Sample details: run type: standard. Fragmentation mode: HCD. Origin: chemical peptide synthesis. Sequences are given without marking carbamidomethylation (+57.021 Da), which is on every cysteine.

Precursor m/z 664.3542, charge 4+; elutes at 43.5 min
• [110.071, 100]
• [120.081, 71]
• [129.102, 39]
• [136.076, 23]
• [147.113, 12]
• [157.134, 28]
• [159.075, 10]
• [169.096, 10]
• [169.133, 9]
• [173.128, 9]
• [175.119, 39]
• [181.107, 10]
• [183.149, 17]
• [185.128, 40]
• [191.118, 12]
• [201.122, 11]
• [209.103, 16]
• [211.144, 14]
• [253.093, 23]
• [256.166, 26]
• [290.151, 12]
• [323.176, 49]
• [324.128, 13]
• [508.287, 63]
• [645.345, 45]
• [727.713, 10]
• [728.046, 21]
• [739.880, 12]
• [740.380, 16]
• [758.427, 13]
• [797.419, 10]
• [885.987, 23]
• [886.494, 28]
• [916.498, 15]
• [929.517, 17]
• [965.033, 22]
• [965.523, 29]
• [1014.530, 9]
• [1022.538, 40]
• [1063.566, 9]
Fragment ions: 175.119 y1 | 508.287 y4 | 645.345 y5 | 323.176 y5²⁺ | 758.427 y6 | 916.498 y8 | 1063.566 y9 | 885.987 y16²⁺ | 965.033 y18²⁺ | 1022.538 y19²⁺ | 727.713 y20³⁺ | 185.128 b2 | 256.166 b3 | 739.880 b15²⁺ | 157.134 a2 | 159.075 internal AS | 169.096 internal PA | 181.107 internal AH-CO | 209.103 internal AH | 253.093 internal HD | 290.151 internal AAF | 324.128 internal AHD | 110.071 immonium H | 120.081 immonium F | 136.076 immonium Y | 728.046 y20³⁺ iso1 | 740.380 b15²⁺ iso1 | 886.494 y16²⁺ iso1
Best candidate: LAAFAHDASPAARAQLFSALHGYLR, 0.99
Mods: none